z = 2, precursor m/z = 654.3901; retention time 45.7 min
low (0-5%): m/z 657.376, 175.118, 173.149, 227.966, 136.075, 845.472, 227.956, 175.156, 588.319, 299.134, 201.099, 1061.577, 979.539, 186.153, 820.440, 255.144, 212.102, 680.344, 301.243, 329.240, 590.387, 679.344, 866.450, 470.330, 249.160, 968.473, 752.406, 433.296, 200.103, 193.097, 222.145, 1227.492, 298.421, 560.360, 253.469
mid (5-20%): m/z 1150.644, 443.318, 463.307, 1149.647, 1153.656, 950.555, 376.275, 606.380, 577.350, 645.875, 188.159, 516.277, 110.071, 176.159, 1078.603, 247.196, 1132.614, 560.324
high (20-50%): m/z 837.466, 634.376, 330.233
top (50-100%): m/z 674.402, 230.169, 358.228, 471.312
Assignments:
m/z 376.275: y1 +K[TMT6plex]
m/z 463.307: y2 +S
m/z 577.350: y3 +N
m/z 674.402: y4 +P
m/z 837.466: y5 +Y
m/z 950.555: y6 +I
m/z 358.228: b1 +[TMT6plex]-Q
m/z 471.312: b2 +I
m/z 634.376: b3 +Y
m/z 845.472: b5 +PN
m/z 560.324: y3-NH3
m/z 657.376: y4-NH3
m/z 820.440: y5-NH3
m/z 330.233: a1
m/z 443.318: a2
m/z 606.380: a3
m/z 645.875: prec-NH3²⁺
m/z 212.102: internal PN
m/z 299.134: internal PNS
m/z 136.075: imm Y
m/z 230.169: tag ion
Peptide call: [TMT6plex]-QIYPNSK[TMT6plex] [99%]
Elemental formula: C54[13C]8H100N12[15N]2O16
Mass error: +0.4 ppm
Bonds covered: 6 of 6
Neutral mass: 1306.766 Da

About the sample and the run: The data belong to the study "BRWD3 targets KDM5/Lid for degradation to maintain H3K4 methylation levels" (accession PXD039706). The analysed material came from Drosophila melanogaster. Sample details: material: embryos; time: 18-24 h after egg laying; extract: anti-HA immunoprecipitation; mixed conditions: BRWD3-HA IP and Oregon-R control IP, 3 replicates each. enzyme=trypsin. Mass spectrometer Orbitrap Fusion, fragmentation HCD.